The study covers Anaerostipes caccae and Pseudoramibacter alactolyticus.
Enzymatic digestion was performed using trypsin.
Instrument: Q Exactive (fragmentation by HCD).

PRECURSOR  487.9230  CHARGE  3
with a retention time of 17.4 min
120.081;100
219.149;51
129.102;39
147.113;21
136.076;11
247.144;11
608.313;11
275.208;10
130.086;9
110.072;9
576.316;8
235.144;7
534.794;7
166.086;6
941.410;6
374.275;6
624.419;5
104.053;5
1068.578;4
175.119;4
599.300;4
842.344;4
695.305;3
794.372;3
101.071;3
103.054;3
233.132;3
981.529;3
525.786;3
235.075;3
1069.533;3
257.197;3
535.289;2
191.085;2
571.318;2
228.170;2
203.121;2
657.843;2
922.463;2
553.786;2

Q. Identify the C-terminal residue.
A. Lysine, i.e. K.

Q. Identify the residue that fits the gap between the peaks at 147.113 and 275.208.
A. Taking the difference yields 128.095, in agreement with lysine (K), residue mass 128.095.

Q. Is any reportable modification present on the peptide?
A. Yes. Present: oxidation on M3.

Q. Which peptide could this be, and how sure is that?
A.
* FVM(+15.99)SNQDHLVKK (confidence 99%)

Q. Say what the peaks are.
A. 101.071 = Q immonium | 104.053 = M immonium | 110.072 = H immonium | 120.081 = F immonium | 129.102 = y1-H2O | 130.086 = y1-NH3 | 147.113 = y1 | 219.149 = a2 | 228.170 = int. VK | 235.075 = int. M(+15.99)S | 247.144 = b2 | 257.197 = y2-H2O | 275.208 = y2 | 374.275 = y3 | 525.786 = y9-H2O++ | 534.794 = y9++ | 576.316 = y10-CH4SO++ | 599.300 = y10-H2O++ | 608.313 = y10++ | 624.419 = y5 | 657.843 = y11++ | 1068.578 = y9

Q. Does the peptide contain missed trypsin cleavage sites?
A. The sequence shows 1: after K11.

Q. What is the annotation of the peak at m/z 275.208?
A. Peak at m/z 275.208, assigned y2: the last 2 residues (KK), charge 1+.